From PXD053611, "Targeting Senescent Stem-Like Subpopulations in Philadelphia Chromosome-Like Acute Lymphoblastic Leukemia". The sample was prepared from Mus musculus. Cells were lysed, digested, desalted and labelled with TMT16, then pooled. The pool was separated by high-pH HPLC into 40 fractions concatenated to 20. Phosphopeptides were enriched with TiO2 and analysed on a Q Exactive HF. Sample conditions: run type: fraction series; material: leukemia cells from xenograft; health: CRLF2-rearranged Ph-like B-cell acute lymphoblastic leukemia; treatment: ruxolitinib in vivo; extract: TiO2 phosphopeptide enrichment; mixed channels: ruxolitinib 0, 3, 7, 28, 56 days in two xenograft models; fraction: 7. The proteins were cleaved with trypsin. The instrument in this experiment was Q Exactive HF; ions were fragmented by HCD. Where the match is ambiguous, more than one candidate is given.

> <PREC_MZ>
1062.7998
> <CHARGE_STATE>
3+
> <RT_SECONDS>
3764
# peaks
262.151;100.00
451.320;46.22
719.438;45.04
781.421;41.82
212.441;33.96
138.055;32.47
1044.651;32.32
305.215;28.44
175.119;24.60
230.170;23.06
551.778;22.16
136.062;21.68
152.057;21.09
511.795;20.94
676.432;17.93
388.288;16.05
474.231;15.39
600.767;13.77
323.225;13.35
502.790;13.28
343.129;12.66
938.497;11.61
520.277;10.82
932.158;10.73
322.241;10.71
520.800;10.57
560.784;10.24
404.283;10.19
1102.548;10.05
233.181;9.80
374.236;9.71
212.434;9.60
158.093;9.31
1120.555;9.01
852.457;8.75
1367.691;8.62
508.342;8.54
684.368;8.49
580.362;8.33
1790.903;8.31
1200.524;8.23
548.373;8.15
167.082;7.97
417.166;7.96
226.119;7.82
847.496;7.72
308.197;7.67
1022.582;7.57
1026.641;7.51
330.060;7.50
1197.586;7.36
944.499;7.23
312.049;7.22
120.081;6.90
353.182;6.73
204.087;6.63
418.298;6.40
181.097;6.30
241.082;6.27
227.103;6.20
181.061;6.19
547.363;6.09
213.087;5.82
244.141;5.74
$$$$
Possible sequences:
1. (tmtpro)-S(ph)RS(ph)RS(ph)PT(ph)PPSAAGLGSNSAPPIPDSR: 70%
2. (tmtpro)-S(ph)RSRS(ph)PT(ph)PPS(ph)AAGLGSNSAPPIPDSR: 5%
3. (tmtpro)-S(ph)RS(ph)RS(ph)PTPPS(ph)AAGLGSNSAPPIPDSR: 5%
The doubt is over which residue is modified.
Protein: Calcium homeostasis endoplasmic reticulum protein (Cherp, Q8CGZ0); Protein positions: 822-847; Protein's organism: Mus musculus; Observed mass: 3185.378 Da
Marked peaks, assuming the first: 175.12 y(1) | 262.15 y(2) | 474.23 y(4) | 684.37 y(6) | 781.42 y(7) | 852.46 y(8) | 1197.59 y(12) | 1367.69 y(14) | 1790.90 y(19) | 158.09 y(1)-NH3 | 244.14 y(2)-H2O | 308.20 int(PPI) | 353.18 int(PPSA) | 520.28 int(PPIPD) | 305.22 whole tag